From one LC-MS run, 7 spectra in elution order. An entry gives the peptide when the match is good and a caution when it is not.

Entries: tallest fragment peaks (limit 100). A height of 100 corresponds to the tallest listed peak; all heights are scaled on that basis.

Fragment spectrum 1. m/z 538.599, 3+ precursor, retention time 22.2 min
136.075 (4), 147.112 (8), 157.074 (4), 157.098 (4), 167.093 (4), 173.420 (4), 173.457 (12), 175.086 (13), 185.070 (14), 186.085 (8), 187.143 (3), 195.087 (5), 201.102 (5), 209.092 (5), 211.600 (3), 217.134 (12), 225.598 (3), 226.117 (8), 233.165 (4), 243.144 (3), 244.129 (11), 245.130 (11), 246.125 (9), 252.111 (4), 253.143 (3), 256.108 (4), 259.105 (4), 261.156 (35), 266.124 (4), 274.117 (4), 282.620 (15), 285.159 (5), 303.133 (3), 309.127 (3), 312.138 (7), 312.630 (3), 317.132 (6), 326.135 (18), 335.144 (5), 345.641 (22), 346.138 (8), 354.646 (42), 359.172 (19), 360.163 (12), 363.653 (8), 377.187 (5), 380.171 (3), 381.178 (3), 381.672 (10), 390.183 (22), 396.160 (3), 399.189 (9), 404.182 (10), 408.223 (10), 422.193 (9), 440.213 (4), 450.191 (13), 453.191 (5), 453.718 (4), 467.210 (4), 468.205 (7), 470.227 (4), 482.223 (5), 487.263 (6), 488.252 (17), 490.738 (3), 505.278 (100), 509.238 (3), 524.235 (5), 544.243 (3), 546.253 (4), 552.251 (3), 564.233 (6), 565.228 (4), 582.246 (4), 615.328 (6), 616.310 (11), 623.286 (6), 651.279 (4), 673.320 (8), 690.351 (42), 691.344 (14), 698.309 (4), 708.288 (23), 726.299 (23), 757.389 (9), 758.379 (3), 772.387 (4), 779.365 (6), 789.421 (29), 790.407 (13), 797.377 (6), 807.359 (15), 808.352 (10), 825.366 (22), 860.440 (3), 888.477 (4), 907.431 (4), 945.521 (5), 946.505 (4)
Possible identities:
1. W[Oxidation]AGHNSGVVGQPFNK (prob. 70%)
Marked peaks:
ion	m/z
y1	147.112
y2	261.156
y3	408.223
y4	505.278
y4^2+	253.143
y6	690.351
y7	789.421
y8	888.477
y9	945.521
b2	274.117
b4	468.205
b5	582.246
b6^2+	335.144
b7	726.299
b7^2+	363.653
b8	825.366
y2-H2O	243.144
y2-NH3	244.129
y4-NH3	488.252
y5-NH3	616.310
y6-NH3	673.320
y7-NH3	772.387
b2-H2O	256.108
b4-H2O	450.191
b4-H2O^2+	225.598
b5-H2O	564.233
b5-H2O^2+	282.620
b6-H2O^2+	326.135
b7-H2O	708.288
b7-H2O^2+	354.646
b8-H2O	807.359
b8-NH3	808.352
b8-H2O^2+	404.182
b9-H2O^2+	453.718
b10-H2O^2+	482.223
b11-H2O^2+	546.253
a1	175.086
a2	246.125
internal GV	157.098
internal GH-CO	167.093
internal GH	195.087
internal PF-CO	217.134
internal QP	226.117
internal PF	245.130
internal HN	252.111
internal NSG	259.105
internal AGH	266.124
internal VGQ	285.159
internal PFN	359.172
internal AGHN	380.171
internal GHNS	396.160

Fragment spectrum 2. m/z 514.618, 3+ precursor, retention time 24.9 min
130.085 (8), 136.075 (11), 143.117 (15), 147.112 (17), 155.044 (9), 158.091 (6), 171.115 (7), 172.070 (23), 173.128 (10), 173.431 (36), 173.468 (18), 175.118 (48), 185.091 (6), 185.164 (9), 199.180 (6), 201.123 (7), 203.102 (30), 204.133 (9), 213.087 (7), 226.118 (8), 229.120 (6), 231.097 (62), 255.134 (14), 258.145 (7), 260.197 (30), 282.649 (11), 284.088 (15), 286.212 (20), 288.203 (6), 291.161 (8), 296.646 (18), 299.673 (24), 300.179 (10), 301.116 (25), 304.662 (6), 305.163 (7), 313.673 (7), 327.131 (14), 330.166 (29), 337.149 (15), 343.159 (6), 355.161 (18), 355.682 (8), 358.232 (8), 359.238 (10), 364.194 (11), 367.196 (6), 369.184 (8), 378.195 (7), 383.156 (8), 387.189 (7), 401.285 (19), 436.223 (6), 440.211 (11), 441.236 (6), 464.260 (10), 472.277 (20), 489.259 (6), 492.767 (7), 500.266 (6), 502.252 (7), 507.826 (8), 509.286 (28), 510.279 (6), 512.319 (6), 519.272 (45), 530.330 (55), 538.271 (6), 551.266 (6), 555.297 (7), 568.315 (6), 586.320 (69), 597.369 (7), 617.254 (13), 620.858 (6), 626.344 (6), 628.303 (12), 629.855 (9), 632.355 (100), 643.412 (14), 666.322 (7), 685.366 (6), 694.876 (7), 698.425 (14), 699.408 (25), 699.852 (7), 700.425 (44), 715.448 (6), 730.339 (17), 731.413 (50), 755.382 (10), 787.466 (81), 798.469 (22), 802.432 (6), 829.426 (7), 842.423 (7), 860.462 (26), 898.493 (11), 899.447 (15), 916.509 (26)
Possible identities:
1. [Acetyl]-RKNNAESGIELLR (prob. 55%)
2. RK[Acetyl]NNAESGIELLR (prob. 15%)
Positional isomers that this scan does not fully resolve.
Marked peaks (top candidate):
ion	m/z
y1	175.118
y2	288.203
y3	401.285
y4	530.330
y5	643.412
y6	700.425
y7	787.466
y8	916.509
b4	555.297
b5	626.344
b5^2+	313.673
b6	755.382
b6^2+	378.195
b7	842.423
b8	899.447
y1-NH3	158.091
y4-H2O	512.319
y8-H2O	898.493
b4-NH3	538.271
b5-H2O^2+	304.662
b5-NH3^2+	305.163
b6-H2O^2+	369.184
internal SGI	258.145
internal ESGI	387.189

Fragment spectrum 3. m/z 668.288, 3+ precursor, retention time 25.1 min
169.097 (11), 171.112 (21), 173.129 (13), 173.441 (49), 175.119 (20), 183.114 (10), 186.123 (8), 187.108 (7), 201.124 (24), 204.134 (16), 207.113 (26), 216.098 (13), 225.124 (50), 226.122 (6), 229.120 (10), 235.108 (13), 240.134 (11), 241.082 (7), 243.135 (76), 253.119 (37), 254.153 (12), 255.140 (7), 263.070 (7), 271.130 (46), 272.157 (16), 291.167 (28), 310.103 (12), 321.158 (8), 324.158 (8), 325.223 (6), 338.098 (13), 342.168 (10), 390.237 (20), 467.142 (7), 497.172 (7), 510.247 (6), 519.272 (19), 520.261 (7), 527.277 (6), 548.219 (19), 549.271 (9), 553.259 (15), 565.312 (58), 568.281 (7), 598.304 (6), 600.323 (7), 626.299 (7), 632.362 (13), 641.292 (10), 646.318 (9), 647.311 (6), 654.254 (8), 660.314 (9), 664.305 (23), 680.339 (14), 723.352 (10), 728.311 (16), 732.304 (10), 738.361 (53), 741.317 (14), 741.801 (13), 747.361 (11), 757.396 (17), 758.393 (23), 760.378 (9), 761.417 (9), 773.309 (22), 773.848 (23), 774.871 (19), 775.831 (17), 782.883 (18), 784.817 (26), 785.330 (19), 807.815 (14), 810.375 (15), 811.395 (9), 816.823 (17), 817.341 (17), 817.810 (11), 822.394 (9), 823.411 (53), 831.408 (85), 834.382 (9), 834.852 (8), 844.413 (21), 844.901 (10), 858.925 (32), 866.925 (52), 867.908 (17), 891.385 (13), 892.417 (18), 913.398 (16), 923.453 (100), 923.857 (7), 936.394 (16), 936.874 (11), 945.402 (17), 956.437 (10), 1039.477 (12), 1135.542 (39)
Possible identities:
1. IGTVSPEEEDM[Oxidation]EIEVSGK with a calcium ion in place of two protons (+37.947 Da); the site is not settled (prob. 40%)
Marked peaks:
ion	m/z
y2	204.134
y3	291.167
y4	390.237
y5	519.272
y6	632.362
y7	761.417
y11^2+	641.292
y13^2+	773.309
y14^2+	816.823
y17^2+	945.402
b2	171.112
b3	272.157
y2-H2O	186.123
y2-NH3	187.108
y14-CH4SO^2+	784.817
y14-H2O^2+	807.815
y17-H2O^2+	936.394
y17-NH3^2+	936.874
b3-H2O	254.153

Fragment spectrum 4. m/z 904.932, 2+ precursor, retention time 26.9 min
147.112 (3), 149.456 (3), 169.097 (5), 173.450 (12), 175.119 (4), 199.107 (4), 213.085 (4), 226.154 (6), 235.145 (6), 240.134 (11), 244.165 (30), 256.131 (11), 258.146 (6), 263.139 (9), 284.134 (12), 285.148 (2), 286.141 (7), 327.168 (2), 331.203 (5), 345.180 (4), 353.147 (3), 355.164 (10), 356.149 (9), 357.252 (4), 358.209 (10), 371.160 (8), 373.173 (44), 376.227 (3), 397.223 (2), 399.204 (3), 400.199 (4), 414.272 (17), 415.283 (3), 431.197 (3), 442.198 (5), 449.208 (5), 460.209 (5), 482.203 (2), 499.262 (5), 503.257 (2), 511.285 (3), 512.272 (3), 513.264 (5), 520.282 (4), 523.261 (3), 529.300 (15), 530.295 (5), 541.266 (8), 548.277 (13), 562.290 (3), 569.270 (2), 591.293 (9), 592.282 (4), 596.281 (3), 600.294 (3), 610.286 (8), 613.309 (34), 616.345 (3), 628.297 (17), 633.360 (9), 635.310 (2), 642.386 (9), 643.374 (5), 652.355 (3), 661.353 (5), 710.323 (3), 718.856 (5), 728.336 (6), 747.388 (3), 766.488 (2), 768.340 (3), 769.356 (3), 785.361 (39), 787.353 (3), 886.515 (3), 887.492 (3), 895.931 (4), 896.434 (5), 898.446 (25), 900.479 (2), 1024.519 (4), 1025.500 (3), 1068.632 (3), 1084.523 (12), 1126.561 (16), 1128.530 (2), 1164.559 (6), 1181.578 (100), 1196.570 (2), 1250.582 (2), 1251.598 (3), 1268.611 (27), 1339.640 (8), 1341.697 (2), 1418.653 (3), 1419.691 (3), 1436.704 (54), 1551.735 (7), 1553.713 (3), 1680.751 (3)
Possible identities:
1. KEDPASPWLGDNVN[Ammonia-loss]AGR (prob. 60%)
2. KEDPASPWLGDN[Ammonia-loss]VNAGR (prob. 10%)
Positional isomers that this scan does not fully resolve.
Marked peaks (top candidate):
ion	m/z
y1	175.119
y4	400.199
y5	499.262
y6	613.309
y7	728.336
y8	785.361
y9	898.446
y10	1084.523
y11	1181.578
y11^2+	591.293
y12	1268.611
y13	1339.640
y14	1436.704
y14^2+	718.856
y15	1551.735
y16	1680.751
b2	258.146
b3	373.173
b5	541.266
b6	628.297
b9	1024.519
b11	1196.570
y6-NH3	596.281
y7-H2O	710.323
y8-NH3	768.340
y11-NH3	1164.559
y12-H2O	1250.582
y12-NH3	1251.598
y14-NH3	1419.691
b2-H2O	240.134
b3-H2O	355.164
b3-NH3	356.149
b5-H2O	523.261
b6-H2O	610.286
a3	345.180
parent-H2O^2+	895.931
parent-NH3^2+	896.434
internal PA	169.097
internal PAS	256.131
internal LGD	286.141
internal DPAS	371.160
internal PASPWL	652.355

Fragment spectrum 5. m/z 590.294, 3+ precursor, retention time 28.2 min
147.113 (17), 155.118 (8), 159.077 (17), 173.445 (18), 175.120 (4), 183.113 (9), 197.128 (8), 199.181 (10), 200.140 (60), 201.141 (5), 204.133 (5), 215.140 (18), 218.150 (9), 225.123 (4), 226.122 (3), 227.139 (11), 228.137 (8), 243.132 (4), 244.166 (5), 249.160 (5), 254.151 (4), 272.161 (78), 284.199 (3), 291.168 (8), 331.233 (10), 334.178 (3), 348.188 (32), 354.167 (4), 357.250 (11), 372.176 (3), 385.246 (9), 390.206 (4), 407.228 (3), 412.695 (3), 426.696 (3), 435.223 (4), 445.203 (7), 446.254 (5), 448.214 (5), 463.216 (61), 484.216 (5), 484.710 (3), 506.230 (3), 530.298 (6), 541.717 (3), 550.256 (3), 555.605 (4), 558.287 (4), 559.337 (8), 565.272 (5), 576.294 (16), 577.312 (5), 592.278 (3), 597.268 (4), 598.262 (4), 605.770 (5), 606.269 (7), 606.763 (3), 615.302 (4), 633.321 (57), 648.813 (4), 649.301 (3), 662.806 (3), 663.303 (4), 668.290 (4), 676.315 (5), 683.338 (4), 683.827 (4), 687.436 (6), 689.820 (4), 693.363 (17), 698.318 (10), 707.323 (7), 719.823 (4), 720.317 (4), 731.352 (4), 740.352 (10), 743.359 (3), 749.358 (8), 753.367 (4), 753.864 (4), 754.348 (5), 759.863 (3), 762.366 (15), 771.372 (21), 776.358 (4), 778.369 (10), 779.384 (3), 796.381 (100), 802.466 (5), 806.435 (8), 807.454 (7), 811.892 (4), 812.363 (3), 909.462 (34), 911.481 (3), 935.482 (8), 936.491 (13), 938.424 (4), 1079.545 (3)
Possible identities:
1. NIGTSLVEDDKLDLAK with a calcium ion in place of two protons (+37.947 Da); the site is not settled (prob. 90%)
Species: Fusobacterium nucleatum
Marked peaks:
ion	m/z
y1	147.113
y2	218.150
y3	331.233
y4	446.254
y5	559.337
y6	687.436
y7	802.466
y10^2+	592.278
y11^2+	648.813
y14^2+	771.372
b2	228.137
b11^2+	605.770
b13^2+	719.823
b14^2+	776.358
b15^2+	811.892
y8-NH3	938.424
y12-H2O^2+	683.338
y12-NH3^2+	683.827
y14-H2O^2+	762.366
a2	200.140
a2 13C	201.141
b11^2+ 13C	606.269

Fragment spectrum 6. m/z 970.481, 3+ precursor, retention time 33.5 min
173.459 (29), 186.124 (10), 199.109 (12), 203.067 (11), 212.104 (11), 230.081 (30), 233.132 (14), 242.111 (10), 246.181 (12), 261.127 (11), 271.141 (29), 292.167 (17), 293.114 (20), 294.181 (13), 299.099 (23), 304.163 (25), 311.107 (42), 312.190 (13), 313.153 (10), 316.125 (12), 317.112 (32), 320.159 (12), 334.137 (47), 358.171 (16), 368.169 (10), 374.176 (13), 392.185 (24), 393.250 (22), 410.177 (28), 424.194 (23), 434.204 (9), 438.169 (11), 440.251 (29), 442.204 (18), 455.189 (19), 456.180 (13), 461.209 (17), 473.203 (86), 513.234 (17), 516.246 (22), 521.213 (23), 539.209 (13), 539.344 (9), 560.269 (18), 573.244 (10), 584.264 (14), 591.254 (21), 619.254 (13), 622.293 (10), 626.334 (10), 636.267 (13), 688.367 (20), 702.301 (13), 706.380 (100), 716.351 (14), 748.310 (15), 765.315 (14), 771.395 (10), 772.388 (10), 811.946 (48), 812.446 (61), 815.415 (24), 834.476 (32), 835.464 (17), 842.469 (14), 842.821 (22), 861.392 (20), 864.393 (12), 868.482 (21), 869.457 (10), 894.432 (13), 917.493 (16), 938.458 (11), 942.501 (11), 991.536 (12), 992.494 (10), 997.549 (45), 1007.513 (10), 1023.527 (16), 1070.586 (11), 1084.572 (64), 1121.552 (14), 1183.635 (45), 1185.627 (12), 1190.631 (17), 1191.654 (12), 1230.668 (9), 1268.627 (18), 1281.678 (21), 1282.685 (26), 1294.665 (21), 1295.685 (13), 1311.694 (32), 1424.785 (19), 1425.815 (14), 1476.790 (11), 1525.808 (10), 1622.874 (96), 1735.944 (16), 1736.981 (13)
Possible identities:
1. DSNK[Formyl]YEVYM[Oxidation]LPTLQVSYKPTDFVK (prob. 90%)
Theoretical neutral mass: 2908.4205 Da | Species: Fusobacterium nucleatum
Marked peaks:
ion	m/z
y2	246.181
y3	393.250
y6	706.380
y7	834.476
y8	997.549
y9	1084.572
y10	1183.635
y11	1311.694
y12	1424.785
y13	1525.808
y14	1622.874
y14^2+	811.946
y15	1735.944
y15^2+	868.482
y17^2+	1023.527
b2	203.067
b3	317.112
b4	473.203
b5	636.267
b6	765.315
y6-H2O	688.367
y11-NH3	1294.665
y17-CH4SO^2+	991.536
b3-H2O	299.099
b4-H2O	455.189
b4-NH3	456.180
internal LPT-H2O	294.181
internal LPT	312.190
internal SNK[Formyl]	358.171
internal YEV-H2O	374.176
internal YEV	392.185
internal VYM[Oxidation]	410.177
internal YM[Oxidation]L	424.194
internal NK[Formyl]Y	434.204
internal PTLQ	440.251
y14^2+ 13C	812.446

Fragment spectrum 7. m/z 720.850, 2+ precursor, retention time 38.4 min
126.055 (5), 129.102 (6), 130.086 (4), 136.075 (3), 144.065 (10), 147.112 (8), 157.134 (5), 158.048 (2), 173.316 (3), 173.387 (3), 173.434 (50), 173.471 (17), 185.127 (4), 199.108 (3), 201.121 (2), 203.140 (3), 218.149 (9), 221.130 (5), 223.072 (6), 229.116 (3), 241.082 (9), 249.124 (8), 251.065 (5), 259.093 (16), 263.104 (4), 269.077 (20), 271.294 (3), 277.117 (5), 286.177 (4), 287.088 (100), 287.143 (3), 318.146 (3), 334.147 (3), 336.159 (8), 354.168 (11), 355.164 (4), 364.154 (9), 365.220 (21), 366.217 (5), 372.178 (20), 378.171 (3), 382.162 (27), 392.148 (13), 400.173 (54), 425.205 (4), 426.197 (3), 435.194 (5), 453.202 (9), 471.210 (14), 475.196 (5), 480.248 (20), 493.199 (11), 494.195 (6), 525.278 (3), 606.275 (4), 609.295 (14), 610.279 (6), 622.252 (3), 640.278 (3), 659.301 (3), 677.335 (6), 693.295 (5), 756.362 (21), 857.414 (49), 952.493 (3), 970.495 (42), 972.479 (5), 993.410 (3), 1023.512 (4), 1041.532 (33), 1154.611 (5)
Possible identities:
1. [Acetyl]-EDLALTFEDFAK (prob. 80%)
Marked peaks:
ion	m/z
y1	147.112
y2	218.149
y3	365.220
y4	480.248
y5	609.295
y6	756.362
y7	857.414
y8	970.495
y9	1041.532
y10	1154.611
b2	287.088
b3	400.173
b4	471.210
y1-H2O	129.102
y1-NH3	130.086
y2-NH3	201.121
y8-H2O	952.493
y9-H2O	1023.512
b2-H2O	269.077
b3-H2O	382.162
b4-H2O	453.202
a1	144.065
a2	259.093
a3	372.178
internal TF-CO	221.130
internal TF	249.124
internal DF	263.104
internal ALT	286.177
internal FED	392.148
internal TFED	493.199

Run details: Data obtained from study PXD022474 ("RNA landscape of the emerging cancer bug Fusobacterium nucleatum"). The specimen is from Fusobacterium nucleatum subsp. nucleatum ATCC 23726. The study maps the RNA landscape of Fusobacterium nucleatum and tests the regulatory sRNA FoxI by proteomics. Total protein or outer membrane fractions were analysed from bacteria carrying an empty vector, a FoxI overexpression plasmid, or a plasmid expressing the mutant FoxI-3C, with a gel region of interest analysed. Proteins alkylated, acetone precipitated and trypsin digested; peptides desalted and analysed by nano LC-MS/MS on an Orbitrap Fusion with PicoView ion source. Enzyme used for proteolysis: trypsin. The peptide ions were fragmented by HCD; the mass spectrometer was Orbitrap Fusion.